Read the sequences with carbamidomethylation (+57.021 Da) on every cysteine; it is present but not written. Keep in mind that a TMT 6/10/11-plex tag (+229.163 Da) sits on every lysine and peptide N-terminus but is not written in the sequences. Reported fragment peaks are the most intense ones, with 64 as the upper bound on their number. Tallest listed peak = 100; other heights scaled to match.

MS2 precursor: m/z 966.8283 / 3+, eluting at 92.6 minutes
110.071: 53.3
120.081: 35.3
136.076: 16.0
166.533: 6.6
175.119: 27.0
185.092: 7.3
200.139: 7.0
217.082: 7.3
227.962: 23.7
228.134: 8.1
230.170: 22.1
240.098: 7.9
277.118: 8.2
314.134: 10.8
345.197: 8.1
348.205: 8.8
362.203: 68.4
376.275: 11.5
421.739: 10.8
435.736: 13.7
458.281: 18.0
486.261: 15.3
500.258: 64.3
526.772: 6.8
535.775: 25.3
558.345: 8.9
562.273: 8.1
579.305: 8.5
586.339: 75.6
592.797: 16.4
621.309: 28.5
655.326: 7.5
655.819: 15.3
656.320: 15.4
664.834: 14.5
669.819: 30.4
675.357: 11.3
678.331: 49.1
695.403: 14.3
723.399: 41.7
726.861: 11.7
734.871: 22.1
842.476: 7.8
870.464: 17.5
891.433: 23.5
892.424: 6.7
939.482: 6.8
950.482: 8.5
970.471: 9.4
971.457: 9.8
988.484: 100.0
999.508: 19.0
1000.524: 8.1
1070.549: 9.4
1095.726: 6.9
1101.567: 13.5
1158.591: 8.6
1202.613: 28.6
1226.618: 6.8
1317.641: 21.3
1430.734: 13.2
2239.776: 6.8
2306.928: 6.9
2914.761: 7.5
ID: DLQHFEANGNLLDTLPSELSNWR (confidence 0.99)
Molecular formula: C125[13C]4H197N34[15N]O41 | Error: +4.1 ppm | Explained intensity: 80% | Bonds covered: 19 of 22 | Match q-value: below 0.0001 | Source protein: Protein lap1 (Lap1, Q9V780) | Taxon: Drosophila melanogaster | Observed mass: 2897.463 Da | Residues the ladder does not order: S17-E18, S20-W22
Fragment annotation:
110.071: 53.3 = Imm-H
120.081: 35.3 = Imm-F
136.076: 16.0 = ?
166.533: 6.6 = ?
175.119: 27.0 = y1
185.092: 7.3 = int PS
200.139: 7.0 = int NL-CO
217.082: 7.3 = int DT
227.962: 23.7 = ?
228.134: 8.1 = int NL
230.170: 22.1 = intact tag
240.098: 7.9 = ?
277.118: 8.2 = int FE
314.134: 10.8 = int PSE
345.197: 8.1 = b1
348.205: 8.8 = ?
362.203: 68.4 = b4++
376.275: 11.5 = ?
421.739: 10.8 = ?
435.736: 13.7 = b5++
458.281: 18.0 = b2
486.261: 15.3 = ?
500.258: 64.3 = b6++
526.772: 6.8 = b7-H2O++
535.775: 25.3 = b7++
558.345: 8.9 = a3
562.273: 8.1 = y4
579.305: 8.5 = ?
586.339: 75.6 = b3
592.797: 16.4 = b8++
621.309: 28.5 = b9++
655.326: 7.5 = ?
655.819: 15.3 = ?
656.320: 15.4 = ?
664.834: 14.5 = ?
669.819: 30.4 = b10-NH3++
675.357: 11.3 = y5
678.331: 49.1 = b10++
695.403: 14.3 = a4
723.399: 41.7 = b4
726.861: 11.7 = ?
734.871: 22.1 = b11++
842.476: 7.8 = a5
870.464: 17.5 = b5
891.433: 23.5 = y7
892.424: 6.7 = ?
939.482: 6.8 = ?
950.482: 8.5 = y17++
970.471: 9.4 = y8-H2O
971.457: 9.8 = y8-NH3
988.484: 100.0 = y8
999.508: 19.0 = b6
1000.524: 8.1 = ?
1070.549: 9.4 = b7
1095.726: 6.9 = ?
1101.567: 13.5 = y9
1158.591: 8.6 = ?
1202.613: 28.6 = y10
1226.618: 6.8 = ?
1317.641: 21.3 = y11
1430.734: 13.2 = y12
2239.776: 6.8 = ?
2306.928: 6.9 = ?
2914.761: 7.5 = ?

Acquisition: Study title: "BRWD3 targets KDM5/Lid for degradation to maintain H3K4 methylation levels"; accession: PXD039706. The analysed material came from Drosophila melanogaster. Experimental condition: material: embryos; time: 18-24 h after egg laying; extract: anti-HA immunoprecipitation; mixed conditions: BRWD3-HA IP and Oregon-R control IP, 3 replicates each. The digestion used trypsin. Instrument: Orbitrap Fusion (fragmentation by HCD).